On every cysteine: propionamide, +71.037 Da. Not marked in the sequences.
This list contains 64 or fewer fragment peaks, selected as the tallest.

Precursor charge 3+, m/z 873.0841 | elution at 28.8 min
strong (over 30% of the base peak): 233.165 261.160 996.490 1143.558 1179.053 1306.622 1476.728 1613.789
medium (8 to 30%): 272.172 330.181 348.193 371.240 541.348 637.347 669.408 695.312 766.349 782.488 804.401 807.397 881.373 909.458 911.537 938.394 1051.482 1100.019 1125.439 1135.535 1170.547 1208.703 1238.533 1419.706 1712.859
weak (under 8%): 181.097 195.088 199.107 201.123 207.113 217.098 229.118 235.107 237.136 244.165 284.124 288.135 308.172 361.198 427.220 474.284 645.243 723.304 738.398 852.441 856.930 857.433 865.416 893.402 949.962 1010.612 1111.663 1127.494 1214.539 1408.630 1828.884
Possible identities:
1. LFSAGNEADVHGIYFSGNTYLWR	0.99
Modifications: none
Calculated monoisotopic mass: 2616.2397 Da
Bonds covered: 17 of 22
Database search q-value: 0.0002
Source protein: Ceruloplasmin (CP, P00450)
Organism: Homo sapiens
Neutral mass: 2616.230 Da
Peptide ends: one end was not made by the enzyme
Order not shown by the fragments: L1-F2, G5-E7, A8-D9, W22-R23
Assigned peaks:
y2: 361.198
y3: 474.284
y4: 637.347
y5: 738.398
y6: 852.441
y7: 909.458
y8: 996.490
y9: 1143.558
y10: 1306.622
y11: 1419.706
y12: 1476.728
y13: 1613.789
y13++: 807.397
y14: 1712.859
y14++: 856.930
y16++: 949.962
y19++: 1100.019
y20++: 1135.535
y21++: 1179.053
b2: 261.160
b3: 348.193
y21-NH3++: 1170.547
b3-H2O: 330.181
a2: 233.165
internal-HG: 195.088
internal-FS-CO: 207.113
internal-FS-H2O: 217.098
internal-FS: 235.107
internal-VH: 237.136
internal-HGI: 308.172
y14++ M+1: 857.433

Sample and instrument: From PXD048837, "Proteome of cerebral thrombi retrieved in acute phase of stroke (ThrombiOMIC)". Organism: Homo sapiens. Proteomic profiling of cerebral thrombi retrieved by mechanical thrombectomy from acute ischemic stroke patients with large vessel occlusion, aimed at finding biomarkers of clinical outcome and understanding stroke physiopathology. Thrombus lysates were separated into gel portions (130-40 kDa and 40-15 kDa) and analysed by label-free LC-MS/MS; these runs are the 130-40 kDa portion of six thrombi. Sample details: material: cerebral thrombus; clinical group: acute ischemic stroke with large vessel occlusion; treatment: mechanical thrombectomy; extract: gel portion 130-40 kDa, in-gel tryptic digest. Digestion was done with trypsin. Tandem mass spectra were obtained on Q Exactive by means of HCD fragmentation.